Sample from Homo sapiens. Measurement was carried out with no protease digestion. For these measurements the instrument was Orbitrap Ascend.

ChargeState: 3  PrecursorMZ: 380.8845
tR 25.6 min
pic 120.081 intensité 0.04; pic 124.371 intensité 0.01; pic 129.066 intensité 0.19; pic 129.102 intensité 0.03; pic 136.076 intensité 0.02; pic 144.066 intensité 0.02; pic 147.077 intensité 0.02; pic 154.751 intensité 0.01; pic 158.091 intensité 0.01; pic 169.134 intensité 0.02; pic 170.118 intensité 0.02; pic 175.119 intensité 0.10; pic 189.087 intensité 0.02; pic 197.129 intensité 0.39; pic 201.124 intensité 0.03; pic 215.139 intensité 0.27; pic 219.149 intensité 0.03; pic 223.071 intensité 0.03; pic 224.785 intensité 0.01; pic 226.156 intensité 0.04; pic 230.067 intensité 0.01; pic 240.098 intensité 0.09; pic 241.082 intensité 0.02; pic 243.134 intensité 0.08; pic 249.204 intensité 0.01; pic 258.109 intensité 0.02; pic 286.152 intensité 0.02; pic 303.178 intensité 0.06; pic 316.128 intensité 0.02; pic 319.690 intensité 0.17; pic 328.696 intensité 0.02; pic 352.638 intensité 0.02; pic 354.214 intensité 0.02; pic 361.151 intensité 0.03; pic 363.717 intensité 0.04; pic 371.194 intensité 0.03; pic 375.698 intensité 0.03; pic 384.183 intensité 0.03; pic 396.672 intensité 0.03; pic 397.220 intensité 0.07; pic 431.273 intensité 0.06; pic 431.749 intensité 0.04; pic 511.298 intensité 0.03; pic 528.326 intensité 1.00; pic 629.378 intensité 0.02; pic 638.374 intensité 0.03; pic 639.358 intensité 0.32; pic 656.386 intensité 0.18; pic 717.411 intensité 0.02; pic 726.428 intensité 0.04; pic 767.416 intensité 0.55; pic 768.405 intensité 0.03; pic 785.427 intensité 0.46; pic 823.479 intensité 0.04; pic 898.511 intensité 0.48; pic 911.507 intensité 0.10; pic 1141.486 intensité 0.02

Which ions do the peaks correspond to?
{"y1-NH3": 158.091, "y1": 175.119, "a2": 215.139, "int PK": 226.156, "int EQ-H2O": 240.098, "b2": 243.134, "int EQ": 258.109, "y2-NH3": 286.152, "y2": 303.178, "y5++": 328.696, "int QPK": 354.214, "int IEQ": 371.194, "y3": 431.273, "y4-NH3": 511.298, "y4": 528.326, "y5-NH3": 639.358, "y5": 656.386, "y6-H2O": 767.416, "y6-NH3": 768.405, "y6": 785.427, "y7": 898.511}

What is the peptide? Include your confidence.
EIIEQPKQR, 0.99

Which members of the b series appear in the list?
b2.